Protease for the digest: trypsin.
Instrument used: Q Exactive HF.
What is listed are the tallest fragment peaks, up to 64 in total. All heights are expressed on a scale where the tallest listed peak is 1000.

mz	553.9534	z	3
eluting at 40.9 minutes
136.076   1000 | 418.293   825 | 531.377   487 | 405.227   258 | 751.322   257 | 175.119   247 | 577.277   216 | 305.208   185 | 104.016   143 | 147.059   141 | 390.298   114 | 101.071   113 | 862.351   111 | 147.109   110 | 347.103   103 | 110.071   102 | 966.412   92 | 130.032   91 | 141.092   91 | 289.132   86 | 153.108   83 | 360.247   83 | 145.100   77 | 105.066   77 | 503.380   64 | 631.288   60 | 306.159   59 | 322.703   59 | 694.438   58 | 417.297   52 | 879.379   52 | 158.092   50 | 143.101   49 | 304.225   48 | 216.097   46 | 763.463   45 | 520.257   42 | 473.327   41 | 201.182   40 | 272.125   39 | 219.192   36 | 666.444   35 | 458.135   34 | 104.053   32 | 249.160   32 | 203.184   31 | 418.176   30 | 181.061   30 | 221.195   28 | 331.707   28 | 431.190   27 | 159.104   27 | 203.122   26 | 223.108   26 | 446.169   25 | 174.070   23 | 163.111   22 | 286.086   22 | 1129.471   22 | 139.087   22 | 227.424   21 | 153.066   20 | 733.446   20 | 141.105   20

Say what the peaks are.
175.119 = y1, 306.159 = y2, 405.227 = y3, 520.257 = y4, 577.277 = y5, 751.322 = y6, 879.379 = y7, 966.412 = y8, 1129.471 = y9, 418.293 = b1, 531.377 = b2, 694.438 = b3, 158.092 = y1-NH3, 289.132 = y2-NH3, 862.351 = y7-NH3, 431.190 = y7-H2O 2+, 763.463 = b4-H2O, 390.298 = a1, 503.380 = a2, 666.444 = a3, 216.097 = int(SQ), 272.125 = int(GDV), 347.103 = int(C[Propionamide]GD), 446.169 = int(C[Propionamide]GDV), 101.071 = imm. Q, 104.053 = imm. M, 136.076 = imm. Y

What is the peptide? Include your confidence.
[iTRAQ8plex]-ILYSQC[Propionamide]GDVMR (0.90)

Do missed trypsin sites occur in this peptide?
No.

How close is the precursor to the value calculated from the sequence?
-2.6 ppm, based on a calculated m/z of 553.9548.

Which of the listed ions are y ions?
y1, y2, y3, y4, y5, y6, y7, y8 and y9.

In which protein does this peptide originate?
EF-hand domain-containing protein (LOC102168967, A0A452EC79), residues 27 to 37 (not unique: other genes encoding it, 1).